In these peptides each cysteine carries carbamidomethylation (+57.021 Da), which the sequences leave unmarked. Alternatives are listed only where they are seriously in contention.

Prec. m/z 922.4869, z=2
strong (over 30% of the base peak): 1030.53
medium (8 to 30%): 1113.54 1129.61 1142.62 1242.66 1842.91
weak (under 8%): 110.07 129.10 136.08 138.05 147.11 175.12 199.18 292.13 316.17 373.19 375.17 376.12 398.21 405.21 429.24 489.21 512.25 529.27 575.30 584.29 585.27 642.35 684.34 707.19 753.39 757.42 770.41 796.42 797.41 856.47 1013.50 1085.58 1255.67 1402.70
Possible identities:
#1 LLNTCLVPYQLPAGER [very high]
PTMs: only the fixed ones
Elemental formula: C82H134N22O24S
Monoisotopic mass: 1842.9662 Da
Mass error: -3.8 ppm
Cleavages seen: 8 of 15
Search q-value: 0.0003
From protein: Sister chromatid cohesion protein PDS5 homolog B-B isoform X1 (551462, A0A7M7GL74)
Location: 451-466
Organism: Apis mellifera
Precursor neutral mass: 1842.959 Da
Order taken from the database: L1-T4, P8-Y9, P12-E15
Matched peaks: 1030.53 = y9, 1129.61 = y10, 1242.66 = y11, 136.08 = Imm-Y, 1402.70 = y12, 405.21 = YQL internal, 529.27 = y5, 175.12 = y1, 797.41 = b7-NH3, 199.18 = a2, 376.12 = NTC internal, 1013.50 = y9-NH3, 642.35 = y6, 292.13 = YQ internal, 373.19 = CLV internal, 375.17 = TCL internal, 753.39 = y7-NH3, 770.41 = y7, 489.21 = LNTC internal, 512.25 = y5-NH3, 584.29 = b5-H2O, 585.27 = b5-NH3

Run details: The sample originates from Apis mellifera. The digest was prepared with trypsin. The data come from Q Exactive.